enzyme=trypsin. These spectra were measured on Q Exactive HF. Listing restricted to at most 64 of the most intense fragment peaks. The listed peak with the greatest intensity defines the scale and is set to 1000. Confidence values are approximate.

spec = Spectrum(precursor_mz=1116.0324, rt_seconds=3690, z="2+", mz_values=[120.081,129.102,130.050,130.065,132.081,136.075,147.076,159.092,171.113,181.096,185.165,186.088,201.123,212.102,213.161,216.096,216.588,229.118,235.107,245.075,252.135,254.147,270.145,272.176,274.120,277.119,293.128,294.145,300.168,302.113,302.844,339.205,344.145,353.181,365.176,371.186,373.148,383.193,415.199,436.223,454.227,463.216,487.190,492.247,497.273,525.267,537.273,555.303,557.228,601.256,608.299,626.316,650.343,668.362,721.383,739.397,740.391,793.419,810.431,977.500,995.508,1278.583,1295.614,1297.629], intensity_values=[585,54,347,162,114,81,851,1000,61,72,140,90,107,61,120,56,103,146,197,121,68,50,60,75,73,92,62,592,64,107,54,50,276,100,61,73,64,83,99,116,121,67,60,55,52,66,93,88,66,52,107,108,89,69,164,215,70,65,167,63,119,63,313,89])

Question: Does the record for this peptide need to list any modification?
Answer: Negative.

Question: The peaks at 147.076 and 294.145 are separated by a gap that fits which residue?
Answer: Delta = 147.069; match: phenylalanine (F) (residue mass 147.068).

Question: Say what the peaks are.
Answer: 120.081 Imm-F; 130.050 y1-17; 147.076 y1; 159.092 Imm-W; 185.165 int IV-28; 186.088 int GQ; 201.123 int VE-28; 213.161 int IV; 229.118 int VE; 245.075 int ED; 252.135 int PTA-18; 270.145 int PTA; 272.176 int WI-28; 274.120 int DW-28; 277.119 y2-17; 294.145 y2; 300.168 int WI; 302.113 int DW; 344.145 int VED; 353.181 b4; 373.148 int ADW; 383.193 int PSPT; 415.199 int DWI; 436.223 b5-18; 454.227 b5; 487.190 int NADW; 497.273 a6; 525.267 b6; 608.299 b7-18; 626.316 b7; 721.383 b8-18; 739.397 b8; 810.431 b9; 977.500 b11-18; 995.508 b11; 1278.583 b14-17; 1295.614 b14

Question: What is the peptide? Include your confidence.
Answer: APSPTATLAGQNADWIVEDFQ
Confidence in the match: confident
Lower-ranked matches: none

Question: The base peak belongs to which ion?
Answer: mz=159.092; ion=Imm-W; description=the immonium ion of tryptophan

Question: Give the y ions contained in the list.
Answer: y1 and y2.

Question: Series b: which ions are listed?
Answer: b4, b5, b6, b7, b8, b9, b11 and b14.

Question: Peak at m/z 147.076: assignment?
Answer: The peak at m/z 147.076 comes from y1, that is, the last residue (Q), charge 1+.